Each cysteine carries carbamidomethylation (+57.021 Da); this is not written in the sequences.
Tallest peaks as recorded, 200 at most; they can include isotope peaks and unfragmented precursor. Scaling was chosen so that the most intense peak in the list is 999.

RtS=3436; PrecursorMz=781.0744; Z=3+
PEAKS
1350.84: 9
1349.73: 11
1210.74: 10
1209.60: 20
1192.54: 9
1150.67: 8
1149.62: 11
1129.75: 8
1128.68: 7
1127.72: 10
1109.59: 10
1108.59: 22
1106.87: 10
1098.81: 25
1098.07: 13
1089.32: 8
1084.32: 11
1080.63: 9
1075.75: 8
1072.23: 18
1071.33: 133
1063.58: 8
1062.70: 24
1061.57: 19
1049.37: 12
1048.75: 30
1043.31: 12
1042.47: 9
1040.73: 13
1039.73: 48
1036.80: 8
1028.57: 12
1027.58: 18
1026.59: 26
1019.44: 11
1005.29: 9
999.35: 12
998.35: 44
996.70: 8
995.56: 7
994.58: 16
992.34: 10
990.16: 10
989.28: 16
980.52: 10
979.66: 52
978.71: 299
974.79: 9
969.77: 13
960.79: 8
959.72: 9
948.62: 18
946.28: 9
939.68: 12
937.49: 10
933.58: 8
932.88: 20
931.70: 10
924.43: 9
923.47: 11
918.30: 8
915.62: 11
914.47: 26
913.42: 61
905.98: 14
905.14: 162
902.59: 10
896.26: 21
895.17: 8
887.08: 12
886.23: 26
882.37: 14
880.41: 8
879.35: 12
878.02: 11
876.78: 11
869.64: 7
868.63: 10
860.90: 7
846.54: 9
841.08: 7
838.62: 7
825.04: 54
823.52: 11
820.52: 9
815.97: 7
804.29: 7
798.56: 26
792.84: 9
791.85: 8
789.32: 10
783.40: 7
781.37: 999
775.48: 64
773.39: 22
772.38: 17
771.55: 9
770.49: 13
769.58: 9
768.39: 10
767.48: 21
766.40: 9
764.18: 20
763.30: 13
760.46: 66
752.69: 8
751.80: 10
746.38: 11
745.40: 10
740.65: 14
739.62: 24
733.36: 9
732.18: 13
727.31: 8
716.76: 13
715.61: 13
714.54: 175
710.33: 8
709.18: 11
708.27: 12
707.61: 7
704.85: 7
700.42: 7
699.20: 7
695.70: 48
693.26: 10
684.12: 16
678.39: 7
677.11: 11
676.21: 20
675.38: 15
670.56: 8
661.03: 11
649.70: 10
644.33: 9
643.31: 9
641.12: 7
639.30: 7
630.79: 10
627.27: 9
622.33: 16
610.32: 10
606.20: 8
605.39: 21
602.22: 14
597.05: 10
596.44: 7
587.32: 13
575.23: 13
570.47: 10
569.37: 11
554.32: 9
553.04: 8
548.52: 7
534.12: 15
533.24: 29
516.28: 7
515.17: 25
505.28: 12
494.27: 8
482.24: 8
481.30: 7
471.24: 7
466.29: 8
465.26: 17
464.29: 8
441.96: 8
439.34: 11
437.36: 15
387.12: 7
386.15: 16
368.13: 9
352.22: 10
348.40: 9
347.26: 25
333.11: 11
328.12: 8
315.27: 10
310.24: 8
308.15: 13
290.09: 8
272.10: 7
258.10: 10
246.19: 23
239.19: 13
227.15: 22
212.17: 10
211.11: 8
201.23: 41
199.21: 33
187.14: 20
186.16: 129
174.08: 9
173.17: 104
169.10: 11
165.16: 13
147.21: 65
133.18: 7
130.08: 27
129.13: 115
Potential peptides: {"SLGKFCEGLSILNRGSSGMTVK": 0.99}
Modified residues: only the fixed ones
Formula: C99H169N29O32S2
Calculated mass: 2340.1930 Da
Error: +3.6 ppm
Matched intensity: 31%
Cleavages seen: 10 of 21
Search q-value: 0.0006
Residues the ladder does not order: S1-L2, G8-R14, G15-M19
Peak assignments: 129.13 y(1)-H2O | 147.21 y(1) | 173.17 a(2) | 201.23 b(2) | 347.26 y(3) | 533.24 b(5) | 695.70 y(19)+++ | 714.54 y(20)+++ | 760.46 y(15)++ | 766.40 y(8) | 775.48 p-H2O+++ | 825.04 y(16)++ | 905.14 y(17)++ | 978.71 y(18)++ | 998.35 b(19)++ | 1039.73 b(20)-H2O++ | 1048.75 b(20)++ | 1071.33 y(20)++

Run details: The sample derives from Sus scrofa domesticus. Conditions of this sample: strain: Duroc; material: seminal plasma extracellular vesicles; method: nano-LC C18, Orbitrap Fusion Lumos, positive mode, data-dependent acquisition. For digestion, trypsin was used. Fragmentation method: HCD. Fragments were measured at unit resolution, so match them within 0.5 m/z.